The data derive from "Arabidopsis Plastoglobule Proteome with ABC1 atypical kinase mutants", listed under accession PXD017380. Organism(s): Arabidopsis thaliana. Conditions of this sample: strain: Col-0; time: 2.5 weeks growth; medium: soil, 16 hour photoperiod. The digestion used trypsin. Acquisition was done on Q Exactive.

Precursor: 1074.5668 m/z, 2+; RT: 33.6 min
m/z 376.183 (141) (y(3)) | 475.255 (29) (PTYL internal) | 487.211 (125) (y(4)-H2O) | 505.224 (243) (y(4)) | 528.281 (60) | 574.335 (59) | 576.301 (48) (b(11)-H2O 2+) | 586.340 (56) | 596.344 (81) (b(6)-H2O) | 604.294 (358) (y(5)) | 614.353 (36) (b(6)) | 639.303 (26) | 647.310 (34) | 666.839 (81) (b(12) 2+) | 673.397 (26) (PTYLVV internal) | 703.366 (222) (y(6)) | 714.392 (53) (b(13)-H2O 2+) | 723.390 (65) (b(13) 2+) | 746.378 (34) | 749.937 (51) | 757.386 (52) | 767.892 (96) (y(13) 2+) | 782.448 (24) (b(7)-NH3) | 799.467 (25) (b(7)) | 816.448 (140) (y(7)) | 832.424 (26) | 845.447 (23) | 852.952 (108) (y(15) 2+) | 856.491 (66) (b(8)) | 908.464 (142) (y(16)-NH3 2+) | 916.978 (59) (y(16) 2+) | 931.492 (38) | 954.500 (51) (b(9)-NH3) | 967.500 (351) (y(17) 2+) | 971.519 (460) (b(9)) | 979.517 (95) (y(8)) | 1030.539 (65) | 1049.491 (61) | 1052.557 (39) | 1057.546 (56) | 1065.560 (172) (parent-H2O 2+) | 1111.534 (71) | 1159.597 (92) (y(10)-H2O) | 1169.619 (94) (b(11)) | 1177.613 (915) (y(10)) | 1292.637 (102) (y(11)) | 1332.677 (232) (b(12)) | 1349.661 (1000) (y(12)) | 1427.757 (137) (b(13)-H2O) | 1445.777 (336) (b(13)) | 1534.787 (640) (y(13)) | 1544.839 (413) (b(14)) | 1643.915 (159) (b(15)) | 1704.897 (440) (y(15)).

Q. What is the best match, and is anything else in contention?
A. TLTQGLK(cam)GDPTYLVVENDK, strong, 90%

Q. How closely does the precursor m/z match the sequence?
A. The m/z calculates to 1074.5628, so the error is +3.7 ppm.

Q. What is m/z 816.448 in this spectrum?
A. Peak m/z 816.448 -> y(7): the last 7 residues (LVVENDK), charge 1+.

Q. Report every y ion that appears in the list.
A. y3, y4, y5, y6, y7, y8, y10, y11, y12, y13, y15, y16 and y17.

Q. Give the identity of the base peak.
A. Assignment for m/z 1349.661: y(12), i.e. the last 12 residues (GDPTYLVVENDK), charge 1+.